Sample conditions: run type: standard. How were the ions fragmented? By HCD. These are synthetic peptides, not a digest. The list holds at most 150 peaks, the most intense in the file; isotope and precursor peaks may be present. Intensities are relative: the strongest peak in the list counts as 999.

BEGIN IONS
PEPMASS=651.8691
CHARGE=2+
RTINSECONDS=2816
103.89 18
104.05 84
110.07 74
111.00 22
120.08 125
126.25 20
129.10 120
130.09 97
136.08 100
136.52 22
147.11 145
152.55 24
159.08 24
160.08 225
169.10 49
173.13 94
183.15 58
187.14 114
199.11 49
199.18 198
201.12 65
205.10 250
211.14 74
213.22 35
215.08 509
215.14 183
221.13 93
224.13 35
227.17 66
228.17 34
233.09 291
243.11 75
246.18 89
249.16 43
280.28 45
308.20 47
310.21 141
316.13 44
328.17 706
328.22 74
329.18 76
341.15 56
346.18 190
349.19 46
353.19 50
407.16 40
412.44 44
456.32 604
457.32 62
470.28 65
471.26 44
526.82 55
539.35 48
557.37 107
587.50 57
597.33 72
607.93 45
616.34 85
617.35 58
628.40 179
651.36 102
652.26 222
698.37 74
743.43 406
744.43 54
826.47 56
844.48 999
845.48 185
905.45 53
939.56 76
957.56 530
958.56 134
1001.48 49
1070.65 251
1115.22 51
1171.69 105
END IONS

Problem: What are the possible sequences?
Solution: {"MTLLTDATPLVK": "99%"}

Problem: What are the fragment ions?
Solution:
mz,ion
147.11,y1
246.18,y2
456.32,y4
557.37,y5
628.40,y6
743.43,y7
844.48,y8
957.56,y9
1070.65,y10
1171.69,y11
233.09,b2
346.18,b3
129.10,y1-H2O
130.09,y1-NH3
539.35,y5-H2O
826.47,y8-H2O
939.56,y9-H2O
470.28,y9-H2O²⁺
526.82,y10-H2O²⁺
215.08,b2-H2O
328.17,b3-H2O
205.10,a2
183.15,int PL-CO
187.14,int TL-CO
199.11,int TP
199.18,int LL-CO
211.14,int PL
215.14,int TL
227.17,int LL
310.21,int PLV
104.05,imm(M)
329.18,b3-H2O iso1
457.32,y4 iso1
744.43,y7 iso1
845.48,y8 iso1
958.56,y9 iso1

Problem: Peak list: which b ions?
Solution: b2 and b3.

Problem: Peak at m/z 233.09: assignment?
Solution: Peak m/z 233.09 -> b2: the first 2 residues (MT), charge 1+.